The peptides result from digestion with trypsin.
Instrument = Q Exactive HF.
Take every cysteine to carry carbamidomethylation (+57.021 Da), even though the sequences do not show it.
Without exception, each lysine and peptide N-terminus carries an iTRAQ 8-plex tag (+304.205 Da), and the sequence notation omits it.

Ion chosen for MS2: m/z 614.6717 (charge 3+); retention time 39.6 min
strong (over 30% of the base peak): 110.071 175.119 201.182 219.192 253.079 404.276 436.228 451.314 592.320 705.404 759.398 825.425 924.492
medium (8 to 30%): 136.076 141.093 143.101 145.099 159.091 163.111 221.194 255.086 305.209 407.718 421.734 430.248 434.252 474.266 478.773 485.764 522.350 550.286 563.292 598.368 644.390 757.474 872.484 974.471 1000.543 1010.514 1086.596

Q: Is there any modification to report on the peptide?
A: The answer is no.

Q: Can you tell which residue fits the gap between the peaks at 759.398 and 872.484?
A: Here the gap is 113.086, a match for leucine or isoleucine (L/I) with its residue mass of 113.084.

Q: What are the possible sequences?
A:
1. ASEIHQLGLDEVAR, probability 0.99

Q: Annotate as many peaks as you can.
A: {"110.07": "Imm-H", "175.12": "y1+", "421.73": "b5++", "436.23": "internal HQLG", "474.27": "y4+", "485.76": "b6++", "592.32": "b3+", "705.40": "b4+", "759.40": "y7+", "872.48": "y8+", "1000.54": "y9+"}

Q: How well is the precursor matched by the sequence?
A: Expected m/z 614.6723; deviation -0.9 ppm.

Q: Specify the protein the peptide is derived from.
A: DUF885 domain-containing protein (C7M84_006195, A0A423TFI1), residues 325 to 338.

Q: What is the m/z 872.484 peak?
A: The ion y8+ gives the peak at m/z 872.484; it corresponds to the last 8 residues (LGLDEVAR), charge 1+.

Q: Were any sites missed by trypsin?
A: No.